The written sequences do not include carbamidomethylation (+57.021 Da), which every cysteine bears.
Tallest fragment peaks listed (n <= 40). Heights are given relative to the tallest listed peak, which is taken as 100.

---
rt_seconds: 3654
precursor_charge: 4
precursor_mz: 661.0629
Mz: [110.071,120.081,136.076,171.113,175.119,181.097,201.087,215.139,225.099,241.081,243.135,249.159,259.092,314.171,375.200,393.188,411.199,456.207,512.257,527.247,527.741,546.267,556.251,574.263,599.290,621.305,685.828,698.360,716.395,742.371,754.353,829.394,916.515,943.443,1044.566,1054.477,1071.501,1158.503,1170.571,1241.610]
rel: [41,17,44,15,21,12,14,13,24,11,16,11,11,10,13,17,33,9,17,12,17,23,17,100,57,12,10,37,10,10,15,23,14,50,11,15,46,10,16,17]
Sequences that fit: {"HSSVYPTQEELEAVQNMVSHAER": "near certain, 99%"}
PTMs: none
Share of listed intensity explained: 91%
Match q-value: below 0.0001
From protein: Interleukin enhancer binding factor 3 (ILF3, G1T6I6)
Position in protein: 18-40
Species: Oryctolagus cuniculus
Stretches of unproven order: H1-S2, S3-V4, P6-E10, A21-E22
Annotated peaks: 110.071 = immonium H, 136.076 = immonium Y, 171.113 = int(AV), 175.119 = y1, 201.087 = int(EA), 215.139 = int(EL-CO), 225.099 = b2, 241.081 = int(EE-H2O), 243.135 = int(EL), 259.092 = int(EE), 314.171 = int(LEA), 375.200 = y3, 393.188 = b4-H2O, 411.199 = b4, 456.207 = int(PTQE), 512.257 = y4, 527.247 = y9-H2O++, 527.741 = y9-NH3++, 546.267 = a5, 556.251 = b5-H2O, 574.263 = b5, 599.290 = y5, 621.305 = y11++, 685.828 = y12++, 698.360 = y6, 742.371 = y13++, 754.353 = b7-H2O, 829.394 = y7, 943.443 = y8, 1054.477 = y9-NH3, 1071.501 = y9, 1158.503 = b10, 1170.571 = y10, 1241.610 = y11

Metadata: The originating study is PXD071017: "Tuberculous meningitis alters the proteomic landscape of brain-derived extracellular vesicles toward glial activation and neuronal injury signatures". Sampled organism(s): Oryctolagus cuniculus. Experimental condition: material: brain-derived extracellular vesicles. Enzyme used for proteolysis: trypsin. Data were collected on Orbitrap Exploris 240.